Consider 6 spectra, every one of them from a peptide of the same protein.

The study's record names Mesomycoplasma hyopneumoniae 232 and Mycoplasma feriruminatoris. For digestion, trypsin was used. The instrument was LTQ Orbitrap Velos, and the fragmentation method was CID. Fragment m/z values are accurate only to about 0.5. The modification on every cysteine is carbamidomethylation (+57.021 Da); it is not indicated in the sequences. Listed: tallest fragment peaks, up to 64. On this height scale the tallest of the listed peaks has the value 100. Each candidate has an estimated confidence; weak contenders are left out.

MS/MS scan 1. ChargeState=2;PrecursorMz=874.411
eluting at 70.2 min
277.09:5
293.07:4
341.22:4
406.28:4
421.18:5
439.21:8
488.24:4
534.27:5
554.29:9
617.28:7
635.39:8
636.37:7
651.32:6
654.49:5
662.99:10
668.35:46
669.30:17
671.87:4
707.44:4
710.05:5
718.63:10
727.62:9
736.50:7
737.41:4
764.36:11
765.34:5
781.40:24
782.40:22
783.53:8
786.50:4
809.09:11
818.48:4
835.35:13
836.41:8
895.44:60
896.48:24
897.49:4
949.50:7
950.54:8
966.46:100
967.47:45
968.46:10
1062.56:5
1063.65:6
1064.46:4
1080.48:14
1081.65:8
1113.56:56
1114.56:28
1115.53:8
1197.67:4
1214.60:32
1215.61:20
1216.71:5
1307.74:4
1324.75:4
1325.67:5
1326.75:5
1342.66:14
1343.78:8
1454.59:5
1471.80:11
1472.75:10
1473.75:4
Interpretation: IYEQTFANINDYEK (secure)
Annotated peaks:
439.21,y3 +YEK
554.29,y4 +D
668.35,y5 +N
781.40,y6 +I
895.44,y7 +N
966.46,y8 +A
1113.56,y9 +F
1214.60,y10 +T
1342.66,y11 +Q
671.87,y11^2
1471.80,y12 +E
736.50,y12^2
277.09,b2 +IY
406.28,b3 +E
534.27,b4 +Q
635.39,b5 +T
782.40,b6 +F
1080.48,b9 +ANI
421.18,y3-H2O
651.32,y5-NH3
1324.75,y11-H2O
1325.67,y11-NH3
662.99,y11-H2O^2
809.09,y13-H2O^2
617.28,b5-H2O
835.35,b7-H2O
950.54,b8-NH3
1062.56,b9-H2O
1063.65,b9-NH3
764.36,b6-H2O or y6-NH3
669.30,y5 13C
783.53,b6 13C
896.48,y7 13C
1064.46,b9-NH3 13C
1081.65,b9 13C
1114.56,y9 13C
1215.61,y10 13C
1326.75,y11-NH3 13C
1343.78,y11 13C

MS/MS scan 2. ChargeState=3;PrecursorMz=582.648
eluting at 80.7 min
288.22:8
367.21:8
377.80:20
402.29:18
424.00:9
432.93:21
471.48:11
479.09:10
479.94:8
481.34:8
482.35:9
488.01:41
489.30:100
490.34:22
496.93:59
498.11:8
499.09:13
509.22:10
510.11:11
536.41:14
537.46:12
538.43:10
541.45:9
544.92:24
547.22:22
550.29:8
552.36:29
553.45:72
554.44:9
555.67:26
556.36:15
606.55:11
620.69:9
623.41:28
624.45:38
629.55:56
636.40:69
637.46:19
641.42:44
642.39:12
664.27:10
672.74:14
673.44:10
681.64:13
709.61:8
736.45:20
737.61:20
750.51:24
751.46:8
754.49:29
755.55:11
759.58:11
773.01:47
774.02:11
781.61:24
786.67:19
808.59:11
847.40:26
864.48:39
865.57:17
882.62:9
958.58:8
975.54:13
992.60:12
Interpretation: IASLNAAIQNNFSNIR (secure)
Annotated peaks:
288.22,y2 +IR
402.29,y3 +N
489.30,y4 +S
636.40,y5 +F
750.51,y6 +N
864.48,y7 +N
992.60,y8 +Q
496.93,y8^2
553.45,y9^2 +I
624.45,y11^2 +AA
681.64,y12^2 +N
781.61,y14^2 +SL
641.42,b7
754.49,b8 +I
377.80,b8^2
882.62,b9 +Q
499.09,b10^2 +N
629.55,b12^2 +NF
786.67,b15^2 +SNI
847.40,y7-NH3
367.21,b4-H2O
481.34,b5-H2O
482.35,b5-NH3
552.36,b6-H2O
623.41,b7-H2O
736.45,b8-H2O
432.93,y7^2 or b9-H2O^2
490.34,y4 13C
637.46,y5 13C
642.39,b7 13C
751.46,y6 13C
755.55,b8 13C
865.57,y7 13C

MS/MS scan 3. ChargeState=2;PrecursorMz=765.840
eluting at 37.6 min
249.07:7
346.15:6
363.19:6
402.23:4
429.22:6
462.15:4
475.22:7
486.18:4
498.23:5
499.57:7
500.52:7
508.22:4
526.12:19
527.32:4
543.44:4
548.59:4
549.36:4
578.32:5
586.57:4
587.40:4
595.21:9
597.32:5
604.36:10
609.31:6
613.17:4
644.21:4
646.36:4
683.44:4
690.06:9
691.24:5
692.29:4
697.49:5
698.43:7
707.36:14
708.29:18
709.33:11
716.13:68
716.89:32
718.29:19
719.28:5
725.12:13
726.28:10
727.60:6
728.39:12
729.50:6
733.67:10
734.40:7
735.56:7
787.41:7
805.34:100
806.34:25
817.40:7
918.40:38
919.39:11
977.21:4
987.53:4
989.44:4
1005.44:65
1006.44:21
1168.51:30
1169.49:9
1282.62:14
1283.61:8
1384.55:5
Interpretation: M[+15.9949]TNYSISNEEAQK (secure)
Annotated peaks:
475.22,y4
604.36,y5 +E
718.29,y6 +N
805.34,y7 +S
918.40,y8 +I
1005.44,y9 +S
1168.51,y10 +Y
1282.62,y11 +N
249.07,b2 +M[+15.9949]T
363.19,b3 +N
526.12,b4 +Y
613.17,b5 +S
726.28,b6 +I
1384.55,b12
787.41,y7-H2O
987.53,y9-H2O
508.22,b4-H2O
595.21,b5-H2O
708.29,b6-H2O
498.23,a4
527.32,b4 13C
719.28,y6 13C
806.34,y7 13C
919.39,y8 13C
1006.44,y9 13C
1169.49,y10 13C
1283.61,y11 13C

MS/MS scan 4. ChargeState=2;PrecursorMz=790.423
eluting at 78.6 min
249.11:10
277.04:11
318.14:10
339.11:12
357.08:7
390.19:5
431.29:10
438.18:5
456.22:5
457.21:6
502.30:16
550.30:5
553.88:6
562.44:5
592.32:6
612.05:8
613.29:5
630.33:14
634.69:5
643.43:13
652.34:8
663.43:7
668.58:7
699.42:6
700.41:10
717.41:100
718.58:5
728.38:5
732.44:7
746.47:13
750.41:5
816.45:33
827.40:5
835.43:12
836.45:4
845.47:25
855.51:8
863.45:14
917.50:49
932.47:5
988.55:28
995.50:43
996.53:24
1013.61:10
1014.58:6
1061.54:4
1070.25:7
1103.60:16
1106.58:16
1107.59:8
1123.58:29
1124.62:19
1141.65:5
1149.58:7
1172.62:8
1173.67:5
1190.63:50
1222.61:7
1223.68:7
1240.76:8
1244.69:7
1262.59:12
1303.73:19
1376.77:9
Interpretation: YLISDATVSQALNGK (secure)
Annotated peaks:
318.14,y3 +NGK
431.29,y4 +L
502.30,y5 +A
630.33,y6 +Q
717.41,y7 +S
816.45,y8 +V
917.50,y9 +T
988.55,y10 +A
1103.60,y11 +D
1190.63,y12 +S
1303.73,y13 +I
652.34,y13^2
277.04,b2 +YL
390.19,b3 +I
592.32,b5 +SD
663.43,b6 +A
863.45,b8 +TV
1149.58,b11 +SQA
1262.59,b12 +L
1376.77,b13 +N
699.42,y7-H2O
700.41,y7-NH3
1172.62,y12-H2O
643.43,y13-H2O^2
746.47,b7-H2O
845.47,b8-H2O
932.47,b9-H2O
1061.54,b10-NH3
1244.69,b12-H2O
249.11,a2
835.43,a8
718.58,y7 13C

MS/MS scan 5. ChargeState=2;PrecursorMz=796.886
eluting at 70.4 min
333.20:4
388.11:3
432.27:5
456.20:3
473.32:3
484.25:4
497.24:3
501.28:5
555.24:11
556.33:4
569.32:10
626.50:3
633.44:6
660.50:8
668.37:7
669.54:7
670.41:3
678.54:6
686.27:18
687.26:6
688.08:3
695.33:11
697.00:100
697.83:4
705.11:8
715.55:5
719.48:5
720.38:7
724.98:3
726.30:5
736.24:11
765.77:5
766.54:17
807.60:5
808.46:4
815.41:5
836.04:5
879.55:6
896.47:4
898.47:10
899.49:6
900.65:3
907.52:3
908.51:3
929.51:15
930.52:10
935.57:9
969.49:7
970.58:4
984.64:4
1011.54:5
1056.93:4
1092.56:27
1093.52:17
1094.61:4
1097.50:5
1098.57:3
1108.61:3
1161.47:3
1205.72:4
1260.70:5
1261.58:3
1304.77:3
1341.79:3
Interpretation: SGENIYNFVHVGEK (secure)
Annotated peaks:
333.20,y3 +GEK
432.27,y4 +V
569.32,y5 +H
668.37,y6 +V
815.41,y7 +F
929.51,y8 +N
1092.56,y9 +Y
1205.72,y10 +I
660.50,y11^2 +N
388.11,b4
501.28,b5 +I
1161.47,b10
1260.70,b11 +V
484.25,b5-NH3
907.52,b8-H2O
473.32,a5
930.52,y8 13C
1093.52,y9 13C
1261.58,b11 13C

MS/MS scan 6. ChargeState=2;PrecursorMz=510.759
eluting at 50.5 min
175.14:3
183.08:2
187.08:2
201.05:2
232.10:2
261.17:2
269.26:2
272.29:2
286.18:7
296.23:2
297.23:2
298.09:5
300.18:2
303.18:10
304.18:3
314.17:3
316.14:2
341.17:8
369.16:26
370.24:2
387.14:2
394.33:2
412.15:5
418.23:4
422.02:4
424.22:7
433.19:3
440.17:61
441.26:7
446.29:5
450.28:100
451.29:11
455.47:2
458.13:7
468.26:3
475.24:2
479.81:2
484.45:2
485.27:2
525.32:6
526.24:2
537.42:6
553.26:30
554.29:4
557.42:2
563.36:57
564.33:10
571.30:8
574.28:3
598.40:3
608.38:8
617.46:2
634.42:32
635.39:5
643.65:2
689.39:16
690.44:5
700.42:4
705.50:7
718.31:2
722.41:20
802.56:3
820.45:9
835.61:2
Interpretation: EADAAIFQR (secure)
Annotated peaks:
175.14,y1 +R
303.18,y2 +Q
450.28,y3 +F
563.36,y4 +I
634.42,y5 +A
705.50,y6 +A
820.45,y7 +D
446.29,y8^2 +A
201.05,b2 +EA
316.14,b3 +D
387.14,b4 +A
458.13,b5 +A
571.30,b6 +I
718.31,b7 +F
286.18,y2-NH3
183.08,b2-H2O
298.09,b3-H2O
369.16,b4-H2O
440.17,b5-H2O
553.26,b6-H2O
700.42,b7-H2O
370.24,b4-H2O 13C
441.26,b5-H2O 13C
451.29,y3 13C
554.29,b6-H2O 13C
564.33,y4 13C
635.39,y5 13C

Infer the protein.
Protein translocase subunit SecF (secD, Q601R2, Mesomycoplasma hyopneumoniae).

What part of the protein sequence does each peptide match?
EADAAIFQR (76-84), SGENIYNFVHVGEK (237-250), YLISDATVSQALNGK (276-290), IASLNAAIQNNFSNIR (638-653), MTNYSISNEEAQK (654-666), IYEQTFANINDYEK (852-865).

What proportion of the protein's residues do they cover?
9%, that is 81 of 865 residues.